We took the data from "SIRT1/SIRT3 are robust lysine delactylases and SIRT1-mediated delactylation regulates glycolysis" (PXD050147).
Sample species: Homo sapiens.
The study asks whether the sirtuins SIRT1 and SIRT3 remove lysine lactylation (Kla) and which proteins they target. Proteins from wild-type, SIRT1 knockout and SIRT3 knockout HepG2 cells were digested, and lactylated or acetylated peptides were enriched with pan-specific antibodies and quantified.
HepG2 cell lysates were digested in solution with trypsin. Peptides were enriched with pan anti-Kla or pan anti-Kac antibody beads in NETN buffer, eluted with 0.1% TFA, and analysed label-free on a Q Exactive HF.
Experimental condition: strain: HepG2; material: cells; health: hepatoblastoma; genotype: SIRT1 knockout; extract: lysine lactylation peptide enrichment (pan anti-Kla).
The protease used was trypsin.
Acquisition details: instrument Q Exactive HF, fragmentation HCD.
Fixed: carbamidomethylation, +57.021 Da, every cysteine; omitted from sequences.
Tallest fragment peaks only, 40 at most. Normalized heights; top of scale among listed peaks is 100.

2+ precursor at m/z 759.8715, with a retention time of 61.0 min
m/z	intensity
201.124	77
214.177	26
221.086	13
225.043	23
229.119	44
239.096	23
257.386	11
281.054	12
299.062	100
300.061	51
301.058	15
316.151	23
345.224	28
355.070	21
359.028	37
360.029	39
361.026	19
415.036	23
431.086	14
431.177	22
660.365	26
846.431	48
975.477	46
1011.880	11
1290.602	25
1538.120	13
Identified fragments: 345.22 y3 +GIR | 660.37 y5 +K(+72.02)D | 846.43 y7 +GE | 975.48 y8 +E | 1290.60 y11 +SDI | 229.12 b2 +DI | 316.15 b3 +S | 431.18 b4 +D | 201.12 a2
Interpretation: DISDIEGEK(+72.02)DGIR
Match confidence: medium, 75%
Other contenders: none in contention
Neutral mass: 1517.728 Da